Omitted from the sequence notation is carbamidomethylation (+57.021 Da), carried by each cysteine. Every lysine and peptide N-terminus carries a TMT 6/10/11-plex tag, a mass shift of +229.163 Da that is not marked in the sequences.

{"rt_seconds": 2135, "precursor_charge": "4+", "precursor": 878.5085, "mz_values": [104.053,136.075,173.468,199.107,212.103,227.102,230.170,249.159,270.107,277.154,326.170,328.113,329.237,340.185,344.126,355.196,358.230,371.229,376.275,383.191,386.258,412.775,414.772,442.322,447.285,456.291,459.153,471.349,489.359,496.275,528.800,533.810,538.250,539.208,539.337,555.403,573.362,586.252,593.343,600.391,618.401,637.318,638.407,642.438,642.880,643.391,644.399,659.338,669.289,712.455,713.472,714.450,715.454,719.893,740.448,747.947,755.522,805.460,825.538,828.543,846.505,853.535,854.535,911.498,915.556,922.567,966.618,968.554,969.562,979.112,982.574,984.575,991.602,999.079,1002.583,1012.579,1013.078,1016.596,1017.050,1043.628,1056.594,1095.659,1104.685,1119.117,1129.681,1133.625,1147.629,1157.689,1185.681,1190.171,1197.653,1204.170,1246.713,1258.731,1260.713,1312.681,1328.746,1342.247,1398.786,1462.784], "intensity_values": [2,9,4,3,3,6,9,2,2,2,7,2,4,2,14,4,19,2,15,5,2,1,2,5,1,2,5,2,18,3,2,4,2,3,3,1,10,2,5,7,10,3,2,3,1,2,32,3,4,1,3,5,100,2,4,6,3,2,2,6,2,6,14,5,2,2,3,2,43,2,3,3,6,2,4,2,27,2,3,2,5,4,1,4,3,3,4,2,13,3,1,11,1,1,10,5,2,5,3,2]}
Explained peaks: immonium M = 104.053 | immonium Y = 136.075 | int(PE-CO) = 199.107 | int(PE) = 227.102 | intact tag = 230.170 | int(IY-CO) = 249.159 | int(PDG) = 270.107 | int(IY) = 277.154 | int(PID) = 326.170 | b1 = 329.237 | int(LPE) = 340.185 | int(DPM) = 344.126 | y4²⁺ = 358.230 | y1 = 376.275 | int(PDGI) = 383.191 | y5²⁺ = 414.772 | b2 = 442.322 | int(DPMD) = 459.153 | y2-H2O = 471.349 | y2 = 489.359 | int(PDGII) = 496.275 | b3 = 573.362 | int(PMDIE) = 586.252 | y3-H2O = 600.391 | y3 = 618.401 | b4 = 644.399 | int(PDGIIY) = 659.338 | int(PIDPMD) = 669.289 | int(IEIK) = 713.472 | y4 = 715.454 | y5 = 828.543 | b6 = 854.535 | y12²⁺ = 922.567 | b7 = 969.562 | y13²⁺ = 979.112 | y6 = 991.602 | b14²⁺ = 1013.078 | y14²⁺ = 1043.628 | y7 = 1104.685 | b16²⁺ = 1119.117 | b17²⁺ = 1147.629 | y16²⁺ = 1157.689 | b9 = 1197.653 | b18²⁺ = 1204.170 | b19²⁺ = 1260.713 | b10 = 1312.681 | b20²⁺ = 1342.247 | b21²⁺ = 1398.786
First choice: VLMAPIDPMDIEIKPDGIIYLPEIK (firm)
Precursor mass error: -1.5 ppm
Explained intensity: 75%
Cleavages seen: 21 of 24
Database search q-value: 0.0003
Protein match: Mitochondrial genome maintenance protein MGM101 (CTHT_0044670, G0S960)
Residues: 291-315
Measured neutral mass: 3510.005 Da

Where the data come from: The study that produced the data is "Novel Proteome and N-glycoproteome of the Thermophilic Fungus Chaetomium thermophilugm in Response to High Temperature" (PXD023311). Taxonomy: Thermochaetoides thermophila. Experimental condition: strain: CGMCC 3.17990; material: mycelium; medium: CCM medium; time: 3 days growth; temperature: 30, 50 and 55 °C mixed in one TMT set; fraction: 11. Digestion: trypsin. The measurements used Q Exactive Plus as the mass spectrometer and HCD for fragmentation.